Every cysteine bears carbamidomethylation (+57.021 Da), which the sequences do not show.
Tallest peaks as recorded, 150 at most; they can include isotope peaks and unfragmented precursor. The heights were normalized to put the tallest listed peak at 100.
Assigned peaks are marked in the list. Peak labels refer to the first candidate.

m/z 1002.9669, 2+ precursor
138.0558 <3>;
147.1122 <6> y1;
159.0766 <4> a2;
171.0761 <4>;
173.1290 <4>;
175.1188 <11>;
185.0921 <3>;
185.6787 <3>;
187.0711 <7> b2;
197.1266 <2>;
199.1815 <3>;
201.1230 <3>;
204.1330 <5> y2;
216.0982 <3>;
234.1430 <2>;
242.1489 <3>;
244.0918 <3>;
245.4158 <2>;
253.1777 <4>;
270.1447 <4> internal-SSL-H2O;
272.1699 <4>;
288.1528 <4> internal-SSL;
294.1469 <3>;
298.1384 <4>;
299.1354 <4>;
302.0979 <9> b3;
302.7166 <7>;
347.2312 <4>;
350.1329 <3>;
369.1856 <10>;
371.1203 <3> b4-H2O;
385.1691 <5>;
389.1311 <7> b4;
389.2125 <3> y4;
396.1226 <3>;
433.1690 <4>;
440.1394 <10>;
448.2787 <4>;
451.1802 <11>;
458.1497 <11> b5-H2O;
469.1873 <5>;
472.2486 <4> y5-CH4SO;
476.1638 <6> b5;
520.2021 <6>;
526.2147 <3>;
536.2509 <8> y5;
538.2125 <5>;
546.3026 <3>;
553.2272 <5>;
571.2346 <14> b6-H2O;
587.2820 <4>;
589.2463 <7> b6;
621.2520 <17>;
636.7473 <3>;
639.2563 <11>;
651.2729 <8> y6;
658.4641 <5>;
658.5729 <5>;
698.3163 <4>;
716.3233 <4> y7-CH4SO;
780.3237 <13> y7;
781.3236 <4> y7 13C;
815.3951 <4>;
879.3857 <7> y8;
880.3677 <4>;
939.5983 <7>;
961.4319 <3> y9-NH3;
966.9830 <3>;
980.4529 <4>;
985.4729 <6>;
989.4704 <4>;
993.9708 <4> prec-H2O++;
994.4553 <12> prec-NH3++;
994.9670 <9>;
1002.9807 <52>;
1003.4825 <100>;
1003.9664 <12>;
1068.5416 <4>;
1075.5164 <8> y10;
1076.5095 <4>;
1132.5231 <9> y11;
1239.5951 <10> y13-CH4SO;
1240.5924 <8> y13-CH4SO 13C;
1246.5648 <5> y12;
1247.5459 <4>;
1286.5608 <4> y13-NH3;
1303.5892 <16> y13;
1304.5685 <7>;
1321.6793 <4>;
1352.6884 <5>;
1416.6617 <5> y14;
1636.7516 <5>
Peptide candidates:
  DADSSLIGNGPVVEDM[Oxidation]GQGK: 99%
Modifications: oxidation on M16; Molecular formula: C81H133N23O34S; Monoisotopic mass: 2003.9106 Da; Precursor error: +4.3 ppm; Bond coverage: 16 of 19; Species: Caenorhabditis elegans; Observed mass: 2003.919 Da; Residues the ladder does not order: D1-A2, P11-V12, G17-Q18

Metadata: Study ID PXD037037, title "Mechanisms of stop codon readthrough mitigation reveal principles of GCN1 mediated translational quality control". Species listed for the study: Caenorhabditis elegans and Homo sapiens. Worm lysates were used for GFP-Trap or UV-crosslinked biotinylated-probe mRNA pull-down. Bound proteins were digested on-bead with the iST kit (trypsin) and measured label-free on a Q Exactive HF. Digested with trypsin. How were the spectra acquired? On Q Exactive HF, using HCD.